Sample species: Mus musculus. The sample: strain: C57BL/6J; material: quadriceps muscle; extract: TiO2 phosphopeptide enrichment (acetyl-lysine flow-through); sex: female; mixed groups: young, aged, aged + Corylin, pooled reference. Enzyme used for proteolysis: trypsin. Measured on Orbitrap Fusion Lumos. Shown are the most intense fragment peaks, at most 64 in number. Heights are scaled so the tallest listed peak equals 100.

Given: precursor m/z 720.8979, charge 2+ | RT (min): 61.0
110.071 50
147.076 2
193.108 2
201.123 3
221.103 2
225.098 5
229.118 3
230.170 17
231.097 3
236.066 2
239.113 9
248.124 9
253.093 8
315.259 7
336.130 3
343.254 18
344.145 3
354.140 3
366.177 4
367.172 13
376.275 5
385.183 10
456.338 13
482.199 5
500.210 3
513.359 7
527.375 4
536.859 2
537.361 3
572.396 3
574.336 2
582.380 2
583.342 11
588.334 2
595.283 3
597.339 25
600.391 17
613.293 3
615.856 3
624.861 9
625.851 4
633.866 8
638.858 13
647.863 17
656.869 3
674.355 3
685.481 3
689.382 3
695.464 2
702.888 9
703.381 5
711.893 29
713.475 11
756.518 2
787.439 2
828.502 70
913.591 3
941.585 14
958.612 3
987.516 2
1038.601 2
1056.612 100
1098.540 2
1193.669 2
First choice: [+229.1629]-LLGSIDIDHTQ
Estimated probability: 50%
Other candidates: [+229.1629]-LLGSLDIDHTQ 50%
I/L variants: identical fragment masses.
Annotated peaks (first sequence): 147.076 -> y1 +Q, 248.124 -> y2 +T, 385.183 -> y3 +H, 500.210 -> y4 +D, 613.293 -> y5 +I, 1098.540 -> y10, 343.254 -> b1 +[+229.1629]-L, 456.338 -> b2 +L, 513.359 -> b3 +G, 600.391 -> b4 +S, 713.475 -> b5 +I, 828.502 -> b6 +D, 941.585 -> b7 +I, 1056.612 -> b8 +D, 1193.669 -> b9 +H, 597.339 -> b9^2+, 647.863 -> b10^2+ +T, 231.097 -> y2-NH3, 367.172 -> y3-H2O, 482.199 -> y4-H2O, 595.283 -> y5-H2O, 582.380 -> b4-H2O, 695.464 -> b5-H2O, 1038.601 -> b8-H2O, 588.334 -> b9-H2O^2+, 638.858 -> b10-H2O^2+, 315.259 -> a1, 572.396 -> a4, 685.481 -> a5, 913.591 -> a7, 711.893 -> precursor-H2O^2+, 201.123 -> int SI, 221.103 -> int HT-H2O, 225.098 -> int DH-CO, 229.118 -> int ID, 239.113 -> int HT, 253.093 -> int DH, 336.130 -> int DHT-H2O, 344.145 -> int DID, 354.140 -> int DHT, 366.177 -> int IDH, 110.071 -> H immonium, 230.170 -> tag ion